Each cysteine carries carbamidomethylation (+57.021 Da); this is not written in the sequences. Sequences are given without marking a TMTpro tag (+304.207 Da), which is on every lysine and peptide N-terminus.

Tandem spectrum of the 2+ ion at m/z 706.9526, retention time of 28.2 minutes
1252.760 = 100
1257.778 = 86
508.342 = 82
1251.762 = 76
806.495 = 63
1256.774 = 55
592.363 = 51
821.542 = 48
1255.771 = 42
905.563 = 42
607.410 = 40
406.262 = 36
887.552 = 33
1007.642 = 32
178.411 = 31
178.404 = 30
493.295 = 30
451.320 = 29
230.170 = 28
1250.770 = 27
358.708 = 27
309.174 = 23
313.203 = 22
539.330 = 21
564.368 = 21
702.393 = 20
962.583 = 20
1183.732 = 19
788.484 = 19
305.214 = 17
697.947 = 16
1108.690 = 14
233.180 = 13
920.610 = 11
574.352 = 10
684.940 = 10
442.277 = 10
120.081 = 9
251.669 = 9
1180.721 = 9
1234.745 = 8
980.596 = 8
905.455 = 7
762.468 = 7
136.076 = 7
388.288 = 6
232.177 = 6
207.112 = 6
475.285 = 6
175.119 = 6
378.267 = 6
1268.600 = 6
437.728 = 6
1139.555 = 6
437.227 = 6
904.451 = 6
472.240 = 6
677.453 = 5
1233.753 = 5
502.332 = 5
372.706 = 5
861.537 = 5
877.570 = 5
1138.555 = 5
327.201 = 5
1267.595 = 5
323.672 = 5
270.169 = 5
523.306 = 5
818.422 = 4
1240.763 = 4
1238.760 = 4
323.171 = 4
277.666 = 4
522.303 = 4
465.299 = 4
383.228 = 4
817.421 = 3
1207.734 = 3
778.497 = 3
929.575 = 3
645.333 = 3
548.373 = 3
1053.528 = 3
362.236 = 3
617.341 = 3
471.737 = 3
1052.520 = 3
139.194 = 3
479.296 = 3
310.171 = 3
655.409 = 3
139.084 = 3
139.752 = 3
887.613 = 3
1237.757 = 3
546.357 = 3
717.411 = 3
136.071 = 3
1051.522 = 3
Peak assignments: 451.320 y1, 508.342 y2, 607.410 y3, 821.542 y5, 920.610 y6, 1007.642 y7, 406.262 b1, 493.295 b2, 592.363 b3, 806.495 b5, 905.563 b6, 962.583 b7, 475.285 b2-H2O, 574.352 b3-H2O, 788.484 b5-H2O, 887.552 b6-H2O, 378.267 a1, 465.299 a2, 564.368 a3, 778.497 a5, 877.570 a6, 697.947 p-H2O²⁺, 305.214 tag ion
Proposed peptide: TSVLTVGK (almost certain, 98%)
Modifications: only the fixed ones
Chemical formula: C51[13C]14H115N11[15N]4O18
Monoisotopic mass: 1411.8896 Da
Explained intensity: 40%
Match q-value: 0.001
Taxon: Homo sapiens

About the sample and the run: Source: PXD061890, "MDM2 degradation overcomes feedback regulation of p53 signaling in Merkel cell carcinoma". In terms of species, the sample is from Homo sapiens. Proteins were cut into peptides with trypsin. Spectra were acquired by HCD fragmentation; the instrument was Orbitrap Fusion Lumos.